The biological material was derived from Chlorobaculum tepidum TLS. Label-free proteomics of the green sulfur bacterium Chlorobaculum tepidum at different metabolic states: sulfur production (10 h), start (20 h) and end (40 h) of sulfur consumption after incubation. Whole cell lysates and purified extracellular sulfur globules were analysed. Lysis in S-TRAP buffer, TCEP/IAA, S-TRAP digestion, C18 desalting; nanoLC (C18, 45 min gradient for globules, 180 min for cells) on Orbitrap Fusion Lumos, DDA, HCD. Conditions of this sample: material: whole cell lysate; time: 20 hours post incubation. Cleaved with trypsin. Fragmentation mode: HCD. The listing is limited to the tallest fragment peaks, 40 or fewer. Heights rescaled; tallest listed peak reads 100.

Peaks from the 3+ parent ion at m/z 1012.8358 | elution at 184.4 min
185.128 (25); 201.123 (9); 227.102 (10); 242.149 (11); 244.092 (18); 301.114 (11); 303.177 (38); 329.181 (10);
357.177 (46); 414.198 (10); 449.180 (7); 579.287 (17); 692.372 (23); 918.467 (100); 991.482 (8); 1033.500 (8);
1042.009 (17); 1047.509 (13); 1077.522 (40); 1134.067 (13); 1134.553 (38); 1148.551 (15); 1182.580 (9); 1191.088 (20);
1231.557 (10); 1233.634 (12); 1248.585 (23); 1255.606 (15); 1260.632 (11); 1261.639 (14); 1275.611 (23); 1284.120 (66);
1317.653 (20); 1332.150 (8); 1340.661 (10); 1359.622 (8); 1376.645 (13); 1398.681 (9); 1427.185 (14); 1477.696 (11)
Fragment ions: no ion series assigned
Matches: no peptide assigned